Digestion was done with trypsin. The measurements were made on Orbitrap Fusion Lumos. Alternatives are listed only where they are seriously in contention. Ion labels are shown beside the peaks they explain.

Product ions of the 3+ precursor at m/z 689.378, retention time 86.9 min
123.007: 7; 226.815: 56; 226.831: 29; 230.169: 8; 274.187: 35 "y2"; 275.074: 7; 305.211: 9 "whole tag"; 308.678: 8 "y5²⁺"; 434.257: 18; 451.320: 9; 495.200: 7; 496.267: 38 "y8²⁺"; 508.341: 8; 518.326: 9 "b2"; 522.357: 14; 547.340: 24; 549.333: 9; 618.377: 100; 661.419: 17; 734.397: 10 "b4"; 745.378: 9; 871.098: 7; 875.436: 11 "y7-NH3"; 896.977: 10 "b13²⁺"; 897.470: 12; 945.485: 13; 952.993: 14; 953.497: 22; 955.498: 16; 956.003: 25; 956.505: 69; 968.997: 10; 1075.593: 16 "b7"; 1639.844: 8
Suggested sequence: [+304.2071]-NVSELLDVFERGEVR - 90%
Explained intensity: 22%; Precursor neutral mass: 2065.112 Da; Residues the ladder does not order: N1-V2, S3-E4, L5-D7, V8-E10, R11-E13, V14-R15